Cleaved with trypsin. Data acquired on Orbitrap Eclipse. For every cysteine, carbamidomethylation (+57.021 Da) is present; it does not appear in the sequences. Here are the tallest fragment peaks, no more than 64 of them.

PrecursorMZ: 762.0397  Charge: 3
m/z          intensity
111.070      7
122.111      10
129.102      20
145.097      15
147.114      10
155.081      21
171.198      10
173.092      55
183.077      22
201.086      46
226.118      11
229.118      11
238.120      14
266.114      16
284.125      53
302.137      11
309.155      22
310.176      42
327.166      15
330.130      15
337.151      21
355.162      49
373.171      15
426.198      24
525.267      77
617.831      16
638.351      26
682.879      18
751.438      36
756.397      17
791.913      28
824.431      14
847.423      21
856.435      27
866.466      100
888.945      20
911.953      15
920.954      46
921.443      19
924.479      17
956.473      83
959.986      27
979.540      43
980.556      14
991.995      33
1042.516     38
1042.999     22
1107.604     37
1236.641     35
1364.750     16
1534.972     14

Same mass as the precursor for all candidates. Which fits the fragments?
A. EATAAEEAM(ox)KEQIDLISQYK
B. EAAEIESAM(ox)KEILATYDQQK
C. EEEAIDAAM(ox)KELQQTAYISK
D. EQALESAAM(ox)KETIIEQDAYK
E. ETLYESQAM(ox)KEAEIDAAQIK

A = EATAAEEAM(ox)KEQIDLISQYK. b and y ions matched in the spectrum: 21 for A, 3 for B, 1 for C, 2 for D and 1 for E.

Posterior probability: 99%
Interpreted peaks: {"147.114": "y1", "310.176": "y2", "525.267": "y4", "638.351": "y5", "751.438": "y6", "866.466": "y7", "979.540": "y8", "1107.604": "y9", "1236.641": "y10", "1364.750": "y11", "682.879": "y11++", "756.397": "y12++", "791.913": "y13++", "856.435": "y14++", "920.954": "y15++", "956.473": "y16++", "991.995": "y17++", "1042.516": "y18++", "201.086": "b2", "302.137": "b3", "373.171": "b4", "129.102": "y1-H2O", "824.431": "y14-CH4SO++", "847.423": "y14-H2O++", "911.953": "y15-H2O++", "924.479": "y16-CH4SO++", "959.986": "y17-CH4SO++", "183.077": "b2-H2O", "284.125": "b3-H2O", "355.162": "b4-H2O", "426.198": "b5-H2O", "173.092": "a2", "229.118": "int ID", "330.130": "int AEE"}